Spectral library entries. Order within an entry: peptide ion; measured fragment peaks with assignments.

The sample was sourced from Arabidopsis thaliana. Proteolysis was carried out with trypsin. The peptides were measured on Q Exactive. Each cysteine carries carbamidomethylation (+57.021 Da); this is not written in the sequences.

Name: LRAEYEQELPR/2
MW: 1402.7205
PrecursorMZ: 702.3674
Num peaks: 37
101.072 4 imm(Q)
102.056 9 imm(E)
110.072 9
112.087 27 imm(R-NH3)
115.087 21
120.081 10
129.102 28
130.087 14
136.076 28 imm(Y)
140.081 15
147.113 4
158.092 35 y1-NH3
175.119 100 y1
228.133 8
253.165 90 b2-NH3
255.145 80 y2-NH3
270.194 18 b2
272.172 42 y2
301.066 14
329.063 11
380.108 4
385.256 56 y3
398.119 21
470.269 9 b4
481.159 4
499.166 22
642.358 26 y5
762.381 31 b6
771.392 24 y6
890.433 10 b7
934.463 36 y7
991.477 49 a8
1019.475 91 b8
1063.491 24 y8
1104.562 14 a9
1132.543 24 b9
1134.541 82 y9
Probability correct: 0.99